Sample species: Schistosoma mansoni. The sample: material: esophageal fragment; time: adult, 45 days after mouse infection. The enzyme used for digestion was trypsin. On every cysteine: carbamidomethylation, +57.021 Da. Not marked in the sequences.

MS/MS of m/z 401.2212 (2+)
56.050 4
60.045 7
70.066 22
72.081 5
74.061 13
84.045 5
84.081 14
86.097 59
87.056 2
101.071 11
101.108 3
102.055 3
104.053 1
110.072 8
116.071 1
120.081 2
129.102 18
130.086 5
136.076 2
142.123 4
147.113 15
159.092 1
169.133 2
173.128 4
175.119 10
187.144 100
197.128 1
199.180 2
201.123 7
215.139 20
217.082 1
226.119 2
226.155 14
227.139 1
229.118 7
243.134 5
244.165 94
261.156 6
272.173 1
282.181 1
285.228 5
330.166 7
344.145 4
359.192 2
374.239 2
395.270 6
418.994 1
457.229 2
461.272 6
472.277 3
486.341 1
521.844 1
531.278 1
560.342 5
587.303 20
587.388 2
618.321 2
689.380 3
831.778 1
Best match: TIDLDPK
Certainty: confident
Chemical formula: C35H60N8O13
Calculated mass: 800.4280 Da
Precursor error: -0.2 ppm
Bond coverage: 5 of 6
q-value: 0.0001
Neutral mass: 800.428 Da
Annotation:
- a2, 187.144
- y2, 244.165
- immonium L/I, 86.097
- immonium P, 70.066
- b2, 215.139
- y5, 587.303
- y1-H2O, 129.102
- y1, 147.113
- immonium K-NH3, 84.081
- y2-H2O, 226.155
- a1, 74.061
- int(ID), 229.118
- b3, 330.166
- int(ID-CO), 201.123
- y1-NH3, 130.086
- int(DLD), 344.145
- immonium K, 101.108
- y4, 472.277
- int(IDLD), 457.229
- y3, 359.192
- b2-H2O, 197.128
- y2-NH3, 227.139